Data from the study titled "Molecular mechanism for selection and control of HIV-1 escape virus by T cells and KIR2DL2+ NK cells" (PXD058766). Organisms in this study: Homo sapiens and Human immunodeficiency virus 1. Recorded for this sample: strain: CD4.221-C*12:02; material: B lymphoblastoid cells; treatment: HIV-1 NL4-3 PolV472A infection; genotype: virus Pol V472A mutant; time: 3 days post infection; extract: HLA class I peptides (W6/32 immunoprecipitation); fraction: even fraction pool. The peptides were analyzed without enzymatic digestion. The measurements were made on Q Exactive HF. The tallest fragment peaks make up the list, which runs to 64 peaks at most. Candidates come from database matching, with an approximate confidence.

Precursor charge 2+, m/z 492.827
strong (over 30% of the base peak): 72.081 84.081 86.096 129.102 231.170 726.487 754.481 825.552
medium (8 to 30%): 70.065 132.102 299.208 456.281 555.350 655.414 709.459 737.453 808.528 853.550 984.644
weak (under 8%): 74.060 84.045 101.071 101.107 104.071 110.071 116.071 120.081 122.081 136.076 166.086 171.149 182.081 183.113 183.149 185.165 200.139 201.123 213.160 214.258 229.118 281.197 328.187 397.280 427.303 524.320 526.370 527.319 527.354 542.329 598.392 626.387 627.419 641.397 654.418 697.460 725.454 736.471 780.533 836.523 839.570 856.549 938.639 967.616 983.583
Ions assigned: y1 at 132.102 | y2 at 231.170 | y8 at 856.549 | b2 at 200.139 | b3 at 299.208 | b4 at 427.303 | b5 at 542.329 | b6 at 655.414 | b7 at 754.481 | b8 at 853.550 | y2-18 at 213.160 | b2-17 at 183.113 | b3-18 at 281.197 | b5-18 at 524.320 | b7-18 at 736.471 | b7-17 at 737.453 | b8-17 at 836.523 | a1 at 101.107 | a6 at 627.419 | a7 at 726.487 | a8 at 825.552 | precursor at 984.644 | int(DL-28) at 201.123 | int(DL) at 229.118 | int(DLV) at 328.187 | int(VKDL) at 456.281 | imm. V at 72.081 | imm. K-17 at 84.081 | imm. L/I at 86.096
ID: KAVKDLVVL [99%]
Modifications: none
Calculated mass: 983.6379 Da
Cleavages seen: 8 of 8